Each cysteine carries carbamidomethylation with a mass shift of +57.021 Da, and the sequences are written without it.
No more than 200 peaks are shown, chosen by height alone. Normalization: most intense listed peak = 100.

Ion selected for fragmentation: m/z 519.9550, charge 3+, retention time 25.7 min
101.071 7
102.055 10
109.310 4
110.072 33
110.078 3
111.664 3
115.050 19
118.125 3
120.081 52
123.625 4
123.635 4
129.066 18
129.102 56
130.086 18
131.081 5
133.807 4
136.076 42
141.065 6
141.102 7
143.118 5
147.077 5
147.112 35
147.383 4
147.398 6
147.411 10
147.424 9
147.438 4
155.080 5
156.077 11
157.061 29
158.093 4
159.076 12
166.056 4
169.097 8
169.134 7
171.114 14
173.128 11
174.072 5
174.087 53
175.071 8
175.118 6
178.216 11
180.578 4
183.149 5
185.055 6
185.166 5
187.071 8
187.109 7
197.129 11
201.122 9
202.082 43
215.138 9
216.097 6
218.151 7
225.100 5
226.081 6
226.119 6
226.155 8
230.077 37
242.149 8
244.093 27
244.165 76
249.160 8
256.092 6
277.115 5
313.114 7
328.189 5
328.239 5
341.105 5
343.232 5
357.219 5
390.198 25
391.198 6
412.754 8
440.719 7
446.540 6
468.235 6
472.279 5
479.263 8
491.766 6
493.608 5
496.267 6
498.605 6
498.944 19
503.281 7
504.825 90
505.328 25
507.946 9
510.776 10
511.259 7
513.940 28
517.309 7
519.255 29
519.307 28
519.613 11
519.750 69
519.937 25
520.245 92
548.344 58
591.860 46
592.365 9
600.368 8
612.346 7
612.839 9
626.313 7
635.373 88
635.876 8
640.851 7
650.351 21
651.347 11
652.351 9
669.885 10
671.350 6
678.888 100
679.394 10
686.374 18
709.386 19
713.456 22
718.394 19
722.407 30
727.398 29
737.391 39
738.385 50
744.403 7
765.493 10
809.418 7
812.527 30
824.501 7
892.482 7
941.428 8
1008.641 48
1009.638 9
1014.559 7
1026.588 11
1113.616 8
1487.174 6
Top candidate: NSSSSSPVVLKEVPK, probability 99%
Mods: none
Matched intensity: 44%
Bonds covered: 13 of 14
Neutral mass: 1556.843 Da
Identified fragments: {"102.055": "immonium E", "129.102": "y1-H2O", "130.086": "y1-NH3", "147.077": "int SS-CO", "147.112": "y1", "157.061": "int SS-H2O", "169.134": "int PV-CO", "174.087": "a2", "175.071": "int SS", "185.055": "b2-NH3", "197.129": "int PV", "202.082": "b2", "226.155": "y2-H2O", "244.165": "y2", "343.232": "y3", "472.279": "y4", "504.825": "y9++", "505.328": "y9++ iso1", "513.940": "precursor-H2O+++", "548.344": "y10++", "591.860": "y11++", "592.365": "y11++ iso1", "600.368": "y5", "635.373": "y12++", "635.876": "y12++ iso1", "669.885": "y13-H2O++", "678.888": "y13++", "679.394": "y13++ iso1", "713.456": "y6", "722.407": "y14++", "812.527": "y7", "1008.641": "y9", "1009.638": "y9 iso1"}

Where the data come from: Sample conditions: run type: standard; material: synthetic tryptic peptide pool. Spectra were recorded on Orbitrap Fusion ETD using HCD fragmentation. Origin: chemical peptide synthesis.